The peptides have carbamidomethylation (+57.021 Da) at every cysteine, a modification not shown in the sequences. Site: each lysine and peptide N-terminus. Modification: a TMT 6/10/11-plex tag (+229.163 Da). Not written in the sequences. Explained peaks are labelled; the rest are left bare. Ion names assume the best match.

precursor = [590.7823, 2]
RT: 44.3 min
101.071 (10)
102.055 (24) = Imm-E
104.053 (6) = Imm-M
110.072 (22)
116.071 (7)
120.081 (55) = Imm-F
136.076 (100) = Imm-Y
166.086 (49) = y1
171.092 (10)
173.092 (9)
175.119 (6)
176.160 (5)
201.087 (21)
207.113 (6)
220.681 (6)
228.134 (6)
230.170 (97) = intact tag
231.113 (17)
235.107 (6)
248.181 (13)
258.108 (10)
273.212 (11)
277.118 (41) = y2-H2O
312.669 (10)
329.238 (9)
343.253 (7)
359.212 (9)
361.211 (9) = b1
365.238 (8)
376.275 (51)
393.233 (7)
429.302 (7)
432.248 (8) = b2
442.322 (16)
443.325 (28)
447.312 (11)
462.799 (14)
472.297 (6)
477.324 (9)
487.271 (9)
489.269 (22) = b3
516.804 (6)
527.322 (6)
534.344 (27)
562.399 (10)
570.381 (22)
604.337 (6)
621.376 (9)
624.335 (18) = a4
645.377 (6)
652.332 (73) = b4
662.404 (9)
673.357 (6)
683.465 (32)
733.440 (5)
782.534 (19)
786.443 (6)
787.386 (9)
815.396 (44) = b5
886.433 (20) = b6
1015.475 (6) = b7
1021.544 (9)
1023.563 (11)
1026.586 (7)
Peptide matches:
1. MAGYYAEF | almost certain
Modified residues: only the fixed ones | Chemical formula: C53[13C]4H78N9[15N]O15S | Matched intensity: 50% | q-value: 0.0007 | Precursor neutral mass: 1179.550 Da | Residues whose order the peaks leave open: none

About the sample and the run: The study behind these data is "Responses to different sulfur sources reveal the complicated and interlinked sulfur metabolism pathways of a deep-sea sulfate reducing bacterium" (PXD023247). The specimen is from Oceanidesulfovibrio marinus. Conditions of this sample: run type: fraction series; strain: CS1; material: cells. The digestion used trypsin. The instrument was Q Exactive Plus, and the fragmentation method was HCD.